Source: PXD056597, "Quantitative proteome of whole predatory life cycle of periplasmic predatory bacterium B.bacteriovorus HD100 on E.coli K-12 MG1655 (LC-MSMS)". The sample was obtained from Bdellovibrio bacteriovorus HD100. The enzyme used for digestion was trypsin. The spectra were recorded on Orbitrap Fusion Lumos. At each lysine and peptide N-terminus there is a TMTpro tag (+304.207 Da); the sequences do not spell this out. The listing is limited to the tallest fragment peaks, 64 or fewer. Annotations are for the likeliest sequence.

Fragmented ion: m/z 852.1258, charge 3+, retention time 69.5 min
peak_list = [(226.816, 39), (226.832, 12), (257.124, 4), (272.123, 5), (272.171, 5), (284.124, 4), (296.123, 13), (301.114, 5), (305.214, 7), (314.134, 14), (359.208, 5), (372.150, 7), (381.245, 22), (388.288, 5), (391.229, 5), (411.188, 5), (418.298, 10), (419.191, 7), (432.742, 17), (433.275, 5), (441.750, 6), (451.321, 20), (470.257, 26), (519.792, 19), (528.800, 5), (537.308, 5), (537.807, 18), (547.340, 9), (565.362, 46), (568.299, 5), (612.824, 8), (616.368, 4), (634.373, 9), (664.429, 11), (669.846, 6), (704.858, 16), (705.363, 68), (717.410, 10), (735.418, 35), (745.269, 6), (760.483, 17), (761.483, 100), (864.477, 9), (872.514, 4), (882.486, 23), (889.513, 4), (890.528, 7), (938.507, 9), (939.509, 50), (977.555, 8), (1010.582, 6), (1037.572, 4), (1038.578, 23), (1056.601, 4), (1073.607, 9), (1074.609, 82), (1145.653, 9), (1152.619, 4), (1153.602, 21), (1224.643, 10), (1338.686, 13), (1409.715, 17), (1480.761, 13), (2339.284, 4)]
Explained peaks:
int. ANA: 257.124
int. GVD: 272.123
int. PSE-H2O: 296.123
int. DAN: 301.114
tag ion: 305.214
int. PSE: 314.134
int. DANA: 372.150
y4^2: 381.245
int. PSEP: 411.188
b1: 418.298
int. FGVD: 419.191
y1: 451.321
y7-H2O^2: 528.800
y7^2: 537.807
b2: 547.340
y2: 565.362
b3-H2O: 616.368
b3: 634.373
y3: 664.429
b4-H2O: 717.410
b4: 735.418
y4: 761.483
b5-H2O: 864.477
y5-H2O: 872.514
b5: 882.486
y5: 890.528
b6: 939.509
y6: 977.555
a7: 1010.582
b7: 1038.578
y7-H2O: 1056.601
y7: 1074.609
y8: 1145.653
b8: 1153.602
b9: 1224.643
b10: 1338.686
b11: 1409.715
b12: 1480.761
Assignment: LESTFGVDANAAPSEPVNK, 0.99
Elemental formula: C100[13C]14H182N24[15N]4O37; Theoretical neutral mass: 2553.3572 Da; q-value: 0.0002; Protein match: Alkyl hydroperoxide reductase, subunit F (ahpF, Q6MK91); Location: 195-213; Precursor neutral mass: 2553.356 Da